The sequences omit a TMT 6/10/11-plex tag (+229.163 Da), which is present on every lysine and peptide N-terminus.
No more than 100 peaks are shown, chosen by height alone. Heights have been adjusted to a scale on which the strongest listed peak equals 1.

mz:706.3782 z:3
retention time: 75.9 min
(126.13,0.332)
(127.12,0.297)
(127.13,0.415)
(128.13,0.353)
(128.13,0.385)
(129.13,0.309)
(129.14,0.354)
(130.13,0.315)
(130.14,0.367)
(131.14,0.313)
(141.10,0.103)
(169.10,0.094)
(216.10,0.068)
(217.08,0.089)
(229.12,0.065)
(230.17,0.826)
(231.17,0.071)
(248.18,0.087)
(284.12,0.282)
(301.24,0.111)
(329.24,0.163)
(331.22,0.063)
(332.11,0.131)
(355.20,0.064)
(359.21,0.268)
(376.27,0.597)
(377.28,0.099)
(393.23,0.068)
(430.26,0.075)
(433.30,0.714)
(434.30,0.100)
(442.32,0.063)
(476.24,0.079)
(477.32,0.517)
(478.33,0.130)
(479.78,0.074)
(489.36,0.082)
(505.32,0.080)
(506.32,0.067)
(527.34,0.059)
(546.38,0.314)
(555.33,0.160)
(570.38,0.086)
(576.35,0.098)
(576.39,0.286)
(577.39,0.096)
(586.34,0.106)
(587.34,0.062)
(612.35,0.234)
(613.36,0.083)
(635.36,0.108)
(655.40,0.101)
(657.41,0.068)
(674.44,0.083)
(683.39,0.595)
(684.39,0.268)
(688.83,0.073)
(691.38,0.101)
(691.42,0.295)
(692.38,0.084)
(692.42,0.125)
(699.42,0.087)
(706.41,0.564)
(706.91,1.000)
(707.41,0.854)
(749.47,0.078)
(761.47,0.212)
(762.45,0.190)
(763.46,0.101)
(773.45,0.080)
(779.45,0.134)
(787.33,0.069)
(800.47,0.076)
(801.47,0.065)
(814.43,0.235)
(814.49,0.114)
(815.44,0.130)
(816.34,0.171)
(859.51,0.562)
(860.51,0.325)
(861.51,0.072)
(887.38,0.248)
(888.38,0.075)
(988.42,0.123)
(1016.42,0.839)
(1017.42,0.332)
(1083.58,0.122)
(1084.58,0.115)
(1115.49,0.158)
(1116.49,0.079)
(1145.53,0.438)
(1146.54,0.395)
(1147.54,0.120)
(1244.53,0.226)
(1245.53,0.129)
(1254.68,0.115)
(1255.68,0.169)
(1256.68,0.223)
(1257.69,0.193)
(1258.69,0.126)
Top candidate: EPVGAMSEDLPADVTK (0.99)
Monoisotopic mass: 2116.1128 Da
Share of listed intensity explained: 53%
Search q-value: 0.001
Residues whose order the peaks leave open: P2-V3, S7-D9
Fragment annotation: whole tag (230.17); y1 (376.27); b5 (683.39); y6 (859.51); y2 (477.32); b9 (1145.53); reporter (127.13); b9 iso1 (1146.54); reporter (128.13); reporter (130.14); reporter (129.14); reporter (128.13); reporter (126.13); y6 iso1 (860.51); reporter (130.13); reporter (131.14); reporter (129.13); reporter (127.12); y4 (691.42); y3 (576.39); internal-PAD (284.12); b5 iso1 (684.39); b1 (359.21); b6 (814.43); b4 (612.35); y5 (762.45); b3 (555.33); internal-SED (332.11); b6 iso1 (815.44); y2 iso1 (478.33); y4 iso1 (692.42); b9 iso2 (1147.54); a5 (655.40); y5 iso1 (763.46); y1 iso1 (377.28); y3 iso1 (577.39); b4 iso1 (613.36); y6(2+) (430.26); y6 iso2 (861.51); whole tag iso1 (231.17); a1 (331.22); a3 (527.34)

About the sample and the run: The origin of the sample is Drosophila melanogaster. Recorded for this sample: run type: fraction series; strain: w1118; material: thorax (skeletal muscle), male; mixed conditions: age 1 week and 8 weeks; fraction: 1. The digesting enzyme was trypsin. Instrument: Orbitrap Fusion; fragmentation: HCD.